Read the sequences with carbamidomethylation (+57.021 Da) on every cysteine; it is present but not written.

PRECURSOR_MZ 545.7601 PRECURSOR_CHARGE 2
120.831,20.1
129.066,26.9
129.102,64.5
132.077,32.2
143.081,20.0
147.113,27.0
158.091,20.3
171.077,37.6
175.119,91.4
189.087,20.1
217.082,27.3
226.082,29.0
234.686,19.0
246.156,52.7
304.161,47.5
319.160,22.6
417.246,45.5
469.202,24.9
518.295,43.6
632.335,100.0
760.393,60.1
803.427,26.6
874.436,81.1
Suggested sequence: TDNQNTLER, 0.99
Precursor mass error: +0.5 ppm | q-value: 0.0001 | Organism: Entamoeba histolytica | Stretches of unproven order: T1-D2
Fragment ions: 175.119 (y1) | 304.161 (y2) | 417.246 (y3) | 518.295 (y4) | 632.335 (y5) | 760.393 (y6) | 874.436 (y7) | 217.082 (b2) | 158.091 (y1-NH3) | 189.087 (a2)

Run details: The sample was sourced from Entamoeba histolytica HM-1:IMSS. Sample conditions: strain: HM-1:IMSS; material: trophozoites; genotype: HA-EhRacM overexpression; treatment: DSP crosslinking; medium: BIS medium; extract: anti-HA co-immunoprecipitation eluate. Digestion enzyme: trypsin. MS instrument: Orbitrap Fusion Lumos.